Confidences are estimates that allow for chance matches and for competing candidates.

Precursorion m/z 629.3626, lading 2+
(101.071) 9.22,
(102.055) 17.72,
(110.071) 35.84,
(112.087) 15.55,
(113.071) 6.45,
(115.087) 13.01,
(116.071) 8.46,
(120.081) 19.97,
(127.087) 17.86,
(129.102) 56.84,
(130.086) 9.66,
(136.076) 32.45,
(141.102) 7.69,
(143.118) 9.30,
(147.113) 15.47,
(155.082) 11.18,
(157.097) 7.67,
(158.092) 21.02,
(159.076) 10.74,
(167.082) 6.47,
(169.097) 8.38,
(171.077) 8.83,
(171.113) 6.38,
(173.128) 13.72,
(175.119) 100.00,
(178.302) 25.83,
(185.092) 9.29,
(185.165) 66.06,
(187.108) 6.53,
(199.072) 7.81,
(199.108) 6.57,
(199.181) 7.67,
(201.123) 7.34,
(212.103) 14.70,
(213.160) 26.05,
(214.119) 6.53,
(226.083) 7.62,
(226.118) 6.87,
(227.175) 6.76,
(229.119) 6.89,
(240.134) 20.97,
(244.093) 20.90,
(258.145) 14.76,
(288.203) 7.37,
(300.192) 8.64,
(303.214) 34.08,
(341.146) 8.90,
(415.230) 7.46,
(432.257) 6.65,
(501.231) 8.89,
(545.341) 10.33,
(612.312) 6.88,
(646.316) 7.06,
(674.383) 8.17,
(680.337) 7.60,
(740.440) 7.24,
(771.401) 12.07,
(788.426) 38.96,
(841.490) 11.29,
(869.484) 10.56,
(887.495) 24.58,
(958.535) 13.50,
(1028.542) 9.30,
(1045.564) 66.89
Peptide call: LVSAVNEIEKR
How sure: firm, 99%
Close rivals: none close
Modified residues: none
Precursor mass error: +1.4 ppm
Share of listed intensity explained: 58%
Cleavages seen: 9 of 10
Marked peaks:
102.055	immonium E
112.087	immonium R-NH3
143.118	int(AV-CO)
158.092	y1-NH3+
159.076	int(SA)
169.097	int(VS-H2O)
171.113	int(AV)
175.119	y1+
185.165	a2+
187.108	int(VS)
213.160	b2+
214.119	int(VN)
226.083	int(NE-H2O)
240.134	int(EK-H2O)
244.093	int(NE)
258.145	int(EK)
300.192	b3+
303.214	y2+
415.230	y3-NH3+
432.257	y3+
545.341	y4+
674.383	y5+
771.401	y6-NH3+
788.426	y6+
869.484	y7-H2O+
887.495	y7+
958.535	y8+
1028.542	y9-NH3+
1045.564	y9+

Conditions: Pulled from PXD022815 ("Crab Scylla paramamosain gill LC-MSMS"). Sample origin: Scylla paramamosain. Protein digestion was performed with trypsin. Instrument and fragmentation method: Orbitrap Fusion Lumos, HCD.